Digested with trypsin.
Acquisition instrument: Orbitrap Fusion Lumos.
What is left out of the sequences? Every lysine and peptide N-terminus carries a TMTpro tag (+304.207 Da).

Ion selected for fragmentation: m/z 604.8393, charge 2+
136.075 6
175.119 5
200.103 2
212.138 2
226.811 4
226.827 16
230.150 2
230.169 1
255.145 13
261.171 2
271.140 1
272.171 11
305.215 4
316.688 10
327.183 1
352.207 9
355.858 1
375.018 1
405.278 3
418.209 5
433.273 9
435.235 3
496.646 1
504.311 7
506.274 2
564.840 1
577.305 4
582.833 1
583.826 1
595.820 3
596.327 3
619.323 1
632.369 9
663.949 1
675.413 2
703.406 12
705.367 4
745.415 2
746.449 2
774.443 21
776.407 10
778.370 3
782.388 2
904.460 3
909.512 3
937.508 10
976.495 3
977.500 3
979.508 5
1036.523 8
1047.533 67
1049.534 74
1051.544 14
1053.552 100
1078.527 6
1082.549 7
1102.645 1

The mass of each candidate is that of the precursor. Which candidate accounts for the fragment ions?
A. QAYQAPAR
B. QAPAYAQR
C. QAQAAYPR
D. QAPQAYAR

Candidate C: QAQAAYPR.

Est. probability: 99%
Assignments:
136.075  Y immonium
175.119  y1
255.145  y2-NH3
271.140  internal-AQA
272.171  y2
305.215  whole tag
405.278  a1
418.209  y3-NH3
433.273  b1
435.235  y3
504.311  b2
506.274  y4
577.305  y5
596.327  precursor-NH3²⁺
632.369  b3
675.413  a4
703.406  b4
705.367  y6
746.449  a5
774.443  b5
776.407  y7
909.512  a6
937.508  b6